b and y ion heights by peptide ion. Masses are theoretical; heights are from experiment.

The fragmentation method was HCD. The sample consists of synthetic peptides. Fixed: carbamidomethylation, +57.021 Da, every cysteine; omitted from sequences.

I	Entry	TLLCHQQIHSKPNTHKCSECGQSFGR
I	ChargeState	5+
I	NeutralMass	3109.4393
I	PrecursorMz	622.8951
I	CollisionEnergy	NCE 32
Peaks
	175.119 : 95 (y1)
	215.139 : 732 (b2)
	232.140 : 230 (y2)
	233.624 : 45 (y4 2+)
	328.223 : 69 (b3)
	379.209 : 340 (y3)
	406.179 : 42 (y7 2+)
	466.241 : 999 (y4)
	594.299 : 193 (y5)
	651.321 : 347 (y6)
	753.371 : 113 (b6)
	767.372 : 106 (b19 3+)
	811.352 : 95 (y7)
	829.385 : 79 (y21 3+)
	875.072 : 75 (y22 3+)
	882.409 : 73 (b22 3+)
	882.881 : 128 (y15 2+)

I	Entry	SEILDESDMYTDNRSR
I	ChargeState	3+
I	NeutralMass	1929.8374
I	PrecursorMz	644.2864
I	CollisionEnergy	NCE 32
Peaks
	175.119 : 54 (y1)
	217.082 : 582 (b2)
	266.651 : 57 (y4 2+)
	330.166 : 174 (b3)
	374.688 : 10 (y6 2+)
	456.220 : 17 (y7 2+)
	521.740 : 294 (y8 2+)
	532.295 : 130 (y4)
	579.254 : 39 (y9 2+)
	622.770 : 181 (y10 2+)
	687.291 : 440 (y11 2+)
	744.805 : 882 (y12 2+)
	801.347 : 999 (y13 2+)
	857.889 : 497 (y14 2+)

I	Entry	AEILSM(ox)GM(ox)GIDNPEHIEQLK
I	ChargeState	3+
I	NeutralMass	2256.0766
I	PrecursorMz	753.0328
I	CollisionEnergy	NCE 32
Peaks
	147.113 : 148 (y1)
	201.087 : 999 (b2)
	260.197 : 113 (y2)
	314.171 : 727 (b3)
	384.224 : 53 (y6 2+)
	388.255 : 45 (y3)
	427.255 : 35 (b4)
	497.272 : 136 (y8 2+)
	517.298 : 185 (y4)
	554.293 : 29 (y9 2+)
	611.807 : 117 (y10 2+)
	630.382 : 166 (y5)
	696.859 : 148 (y12 2+)
	767.441 : 218 (y6)
	798.888 : 302 (y14 2+)
	872.406 : 52 (y15 2+)
	896.484 : 38 (y7)
	915.922 : 410 (y16 2+)
	972.464 : 160 (y17 2+)
	993.536 : 361 (y8)
	1107.579 : 139 (y9)
	1222.606 : 240 (y10)
	1392.712 : 96 (y12)

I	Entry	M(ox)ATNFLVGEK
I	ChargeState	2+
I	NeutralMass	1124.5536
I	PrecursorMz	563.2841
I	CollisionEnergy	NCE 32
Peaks
	147.113 : 645 (y1)
	219.080 : 736 (b2)
	276.155 : 62 (y2)
	320.127 : 88 (b3)
	333.177 : 773 (y3)
	432.245 : 433 (y4)
	545.329 : 250 (y5)
	581.239 : 81 (b5)
	692.398 : 328 (y6)
	806.441 : 571 (y7)
	907.488 : 999 (y8)
	978.525 : 231 (y9)

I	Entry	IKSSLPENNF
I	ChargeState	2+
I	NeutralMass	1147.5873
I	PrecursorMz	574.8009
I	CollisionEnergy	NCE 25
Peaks
	166.086 : 132 (y1)
	242.186 : 95 (b2)
	280.129 : 91 (y2)
	329.218 : 18 (b3)
	378.219 : 7 (b7 2+)
	394.172 : 63 (y3)
	416.250 : 171 (b4)
	435.240 : 22 (b8 2+)
	492.261 : 112 (b9 2+)
	523.215 : 17 (y4)
	529.334 : 568 (b5)
	620.267 : 999 (y5)
	626.387 : 25 (b6)
	733.352 : 43 (y6)
	755.430 : 80 (b7)
	869.473 : 133 (b8)
	907.416 : 50 (y8)
	983.516 : 145 (b9)
	1035.510 : 59 (y9)

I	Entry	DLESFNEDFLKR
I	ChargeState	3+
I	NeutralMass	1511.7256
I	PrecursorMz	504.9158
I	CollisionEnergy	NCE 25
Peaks
	175.119 : 46 (y1)
	229.118 : 364 (b2)
	282.187 : 10 (y4 2+)
	303.214 : 23 (y2)
	339.700 : 14 (y5 2+)
	358.161 : 57 (b3)
	404.222 : 19 (y6 2+)
	416.298 : 17 (y3)
	445.193 : 9 (b4)
	461.243 : 128 (y7 2+)
	534.777 : 206 (y8 2+)
	563.366 : 40 (y4)
	578.293 : 738 (y9 2+)
	592.261 : 1 (b5)
	642.815 : 999 (y10 2+)
	678.393 : 43 (y5)
	699.357 : 8 (y11 2+)
	807.436 : 31 (y6)
	835.347 : 1 (b7)
	921.479 : 48 (y7)
	1068.547 : 9 (y8)
	1155.579 : 1 (y9)

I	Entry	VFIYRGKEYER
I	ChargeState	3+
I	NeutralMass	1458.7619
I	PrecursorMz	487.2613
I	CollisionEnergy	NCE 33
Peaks
	175.119 : 145 (y1)
	247.144 : 59 (b2)
	304.162 : 9 (y2)
	467.225 : 57 (y3)
	469.246 : 27 (y7 2+)
	550.778 : 280 (y8 2+)
	596.267 : 33 (y4)
	607.320 : 999 (y9 2+)
	680.854 : 952 (y10 2+)
	724.362 : 8 (y5)
	781.384 : 64 (y6)

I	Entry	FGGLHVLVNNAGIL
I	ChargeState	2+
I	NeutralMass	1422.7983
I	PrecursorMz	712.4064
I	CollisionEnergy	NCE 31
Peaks
	132.102 : 78 (y1)
	205.097 : 15 (b2)
	245.186 : 199 (y2)
	262.119 : 20 (b3)
	302.207 : 33 (y3)
	373.245 : 20 (y4)
	412.245 : 6 (b8 2+)
	469.266 : 77 (b9 2+)
	512.262 : 124 (b5)
	526.288 : 566 (b10 2+)
	561.806 : 304 (b11 2+)
	590.317 : 192 (b12 2+)
	601.330 : 8 (y6)
	611.330 : 259 (b6)
	646.859 : 12 (b13 2+)
	724.414 : 241 (b7)
	823.482 : 301 (b8)
	937.525 : 221 (b9)
	1051.568 : 139 (b10)
	1122.605 : 194 (b11)
	1179.627 : 999 (b12)
	1292.711 : 30 (b13)

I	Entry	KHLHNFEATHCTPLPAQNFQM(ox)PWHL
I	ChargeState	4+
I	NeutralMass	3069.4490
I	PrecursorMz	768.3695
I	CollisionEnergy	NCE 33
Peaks
	132.102 : 37 (y1)
	266.161 : 61 (b2)
	269.161 : 541 (y2)
	276.650 : 21 (y4 2+)
	379.245 : 82 (b3)
	389.211 : 22 (b6 2+)
	414.197 : 36 (y6 2+)
	455.240 : 71 (y3)
	487.731 : 38 (y7 2+)
	492.898 : 80 (b12 3+)
	516.304 : 64 (b4)
	525.249 : 45 (b13 3+)
	544.753 : 20 (y8 2+)
	552.293 : 473 (y4)
	562.944 : 24 (b14 3+)
	595.295 : 57 (b15 3+)
	608.305 : 96 (b10 2+)
	688.320 : 132 (b11 2+)
	692.827 : 30 (y11 2+)
	699.328 : 199 (y5)
	738.844 : 375 (b12 2+)
	749.369 : 32 (y12 2+)
	765.354 : 92 (y19 3+)
	787.370 : 101 (b13 2+)
	827.387 : 122 (y6)
	843.912 : 999 (b14 2+)
	892.438 : 45 (b15 2+)
	906.458 : 53 (b7)
	927.957 : 248 (b16 2+)
	974.455 : 104 (y7)
	991.986 : 89 (b17 2+)
	1049.008 : 60 (b18 2+)
	1078.543 : 29 (b9)
	1088.498 : 108 (y8)
	1122.542 : 28 (b19 2+)
	1215.602 : 33 (b10)

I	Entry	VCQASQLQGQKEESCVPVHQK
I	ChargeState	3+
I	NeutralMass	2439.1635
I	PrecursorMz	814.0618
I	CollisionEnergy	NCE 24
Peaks
	147.113 : 19 (y1)
	260.106 : 577 (b2)
	275.171 : 48 (y2)
	354.214 : 9 (y6 2+)
	388.165 : 201 (b3)
	412.230 : 77 (y3)
	434.229 : 11 (y7 2+)
	459.202 : 166 (b4)
	477.745 : 23 (y8 2+)
	511.299 : 12 (y4)
	542.266 : 16 (y9 2+)
	546.234 : 29 (b5)
	606.788 : 17 (y10 2+)
	608.352 : 380 (y5)
	670.835 : 100 (y11 2+)
	674.293 : 51 (b6)
	679.330 : 52 (b12 2+)
	707.420 : 56 (y6)
	734.864 : 32 (y12 2+)
	743.851 : 75 (b13 2+)
	763.375 : 302 (y13 2+)
	787.367 : 131 (b14 2+)
	787.377 : 131 (b7)
	827.404 : 186 (y14 2+)
	867.383 : 26 (b15 2+)
	867.451 : 50 (y7)
	883.946 : 227 (y15 2+)
	915.435 : 72 (b8)
	916.917 : 62 (b16 2+)
	947.976 : 144 (y16 2+)
	954.483 : 138 (y8)
	972.457 : 9 (b9)
	991.492 : 574 (y17 2+)
	1014.977 : 18 (b18 2+)
	1027.010 : 678 (y18 2+)
	1083.507 : 267 (b19 2+)
	1083.525 : 267 (y9)
	1091.039 : 999 (y19 2+)
	1100.515 : 28 (b10)
	1147.536 : 22 (b20 2+)
	1171.055 : 80 (y20 2+)
	1212.568 : 56 (y10)
	1228.610 : 7 (b11)
	1340.663 : 7 (y11)
	1357.653 : 8 (b12)
	1486.695 : 10 (b13)
	1525.743 : 7 (y13)
	1573.728 : 13 (b14)

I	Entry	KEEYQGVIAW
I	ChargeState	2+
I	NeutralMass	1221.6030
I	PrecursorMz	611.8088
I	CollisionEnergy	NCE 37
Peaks
	205.097 : 999 (y1)
	258.145 : 46 (b2)
	276.134 : 569 (y2)
	339.658 : 31 (b5 2+)
	368.169 : 83 (b6 2+)
	387.187 : 70 (b3)
	550.251 : 84 (b4)
	678.309 : 111 (b5)
	735.331 : 401 (b6)
	834.399 : 574 (b7)
	947.483 : 229 (b8)
	1018.520 : 71 (b9)

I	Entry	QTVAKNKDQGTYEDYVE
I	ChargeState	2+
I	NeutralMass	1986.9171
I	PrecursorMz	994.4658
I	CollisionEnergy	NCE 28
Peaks
	230.114 : 390 (b2)
	247.129 : 298 (y2)
	329.182 : 203 (b3)
	400.219 : 145 (b4)
	410.192 : 109 (y3)
	732.360 : 187 (b13 2+)
	789.873 : 999 (b14 2+)
	830.378 : 190 (y14 2+)
	871.405 : 698 (b15 2+)
	885.479 : 131 (b8)
	920.939 : 780 (b16 2+)
	930.437 : 105 (y16 2+)
	1013.537 : 140 (b9)
	1171.607 : 96 (b11)
	1334.670 : 104 (b12)

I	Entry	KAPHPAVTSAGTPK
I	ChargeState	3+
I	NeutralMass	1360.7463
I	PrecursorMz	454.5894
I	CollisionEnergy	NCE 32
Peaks
	147.113 : 112 (y1)
	200.139 : 40 (b2)
	217.629 : 79 (b4 2+)
	244.166 : 999 (y2)
	266.156 : 150 (b5 2+)
	280.656 : 8 (y6 2+)
	297.192 : 7 (b3)
	301.674 : 479 (b6 2+)
	331.179 : 23 (y7 2+)
	345.213 : 61 (y3)
	351.208 : 136 (b7 2+)
	401.732 : 30 (b8 2+)
	402.235 : 104 (y4)
	434.251 : 776 (b4)
	445.248 : 37 (b9 2+)
	464.759 : 282 (y10 2+)
	473.272 : 187 (y5)
	480.767 : 15 (b10 2+)
	509.277 : 68 (b11 2+)
	533.288 : 154 (y11 2+)
	559.801 : 8 (b12 2+)
	560.304 : 386 (y6)
	581.814 : 47 (y12 2+)
	602.341 : 105 (b6)
	608.328 : 35 (b13 2+)
	617.333 : 117 (y13 2+)
	661.352 : 643 (y7)
	701.409 : 72 (b7)
	760.420 : 553 (y8)
	802.457 : 15 (b8)
	831.457 : 266 (y9)
	889.489 : 25 (b9)
	928.510 : 456 (y10)
	960.526 : 12 (b10)
	1017.548 : 43 (b11)
	1065.569 : 10 (y11)

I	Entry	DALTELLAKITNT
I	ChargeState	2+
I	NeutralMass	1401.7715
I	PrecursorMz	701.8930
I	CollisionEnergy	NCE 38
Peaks
	120.066 : 760 (y1)
	187.071 : 891 (b2)
	300.155 : 999 (b3)
	401.203 : 801 (b4)
	530.246 : 288 (b5)
	576.335 : 375 (y5)
	647.372 : 619 (y6)
	760.456 : 358 (y7)
	873.540 : 344 (y8)